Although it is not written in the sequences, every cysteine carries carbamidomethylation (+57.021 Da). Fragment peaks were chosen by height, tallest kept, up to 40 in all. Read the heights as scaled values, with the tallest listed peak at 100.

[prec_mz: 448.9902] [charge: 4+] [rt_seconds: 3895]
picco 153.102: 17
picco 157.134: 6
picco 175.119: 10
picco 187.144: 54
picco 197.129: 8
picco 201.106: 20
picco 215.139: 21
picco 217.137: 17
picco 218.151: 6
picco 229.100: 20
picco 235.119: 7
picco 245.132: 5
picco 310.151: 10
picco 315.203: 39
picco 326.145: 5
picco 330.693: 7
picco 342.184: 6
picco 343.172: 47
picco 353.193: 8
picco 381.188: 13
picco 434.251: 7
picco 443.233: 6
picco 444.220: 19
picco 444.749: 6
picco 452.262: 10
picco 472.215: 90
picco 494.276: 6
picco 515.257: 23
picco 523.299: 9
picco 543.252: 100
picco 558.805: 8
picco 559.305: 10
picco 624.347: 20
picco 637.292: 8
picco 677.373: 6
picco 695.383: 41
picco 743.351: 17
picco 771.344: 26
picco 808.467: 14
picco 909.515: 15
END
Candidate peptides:
1. RADEAPMITLATAHPAK (prob. 99%)
Formula: C77H129N23O24S
Monoisotopic mass: 1791.9302 Da
Error: +0.9 ppm
Intensity explained: 89%
Protein: Threonine synthase (thrC, Q5LNY2)
Taxon: Ruegeria pomeroyi
Order not fixed by the main ion series: R1-D3, P6-M7, A16-K17
Interpreted peaks: [(543.252, "b(5)"), (472.215, "b(4)"), (187.144, "int(IT-CO)"), (343.172, "b(3)"), (695.383, "y(7)"), (315.203, "y(3)"), (771.344, "b(7)"), (515.257, "a(5)"), (215.139, "int(IT)"), (201.106, "int(PM-CO)"), (624.347, "y(6)"), (229.100, "int(PM)"), (444.220, "a(4)"), (743.351, "a(7)"), (217.137, "int(MI-CO)"), (909.515, "y(9)"), (808.467, "y(8)"), (381.188, "int(ATAH)"), (310.151, "int(TAH)"), (452.262, "y(4)"), (523.299, "y(5)"), (197.129, "int(IT-H2O)"), (434.251, "y(4)-H2O"), (235.119, "int(HP)"), (342.184, "int(PMI)"), (443.233, "int(PMIT)"), (677.373, "y(7)-H2O"), (218.151, "y(2)"), (245.132, "int(MI)"), (326.145, "b(3)-NH3")]

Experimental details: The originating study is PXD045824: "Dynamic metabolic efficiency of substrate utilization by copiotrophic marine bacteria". Species listed for the study: Alteromonas macleodii and Ruegeria pomeroyi DSS-3. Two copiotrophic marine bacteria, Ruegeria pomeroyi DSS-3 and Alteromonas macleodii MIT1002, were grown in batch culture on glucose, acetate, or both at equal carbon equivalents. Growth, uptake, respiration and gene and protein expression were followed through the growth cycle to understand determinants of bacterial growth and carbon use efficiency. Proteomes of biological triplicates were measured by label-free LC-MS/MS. The protein sample was treated with trypsin for digestion. Run on Orbitrap Fusion.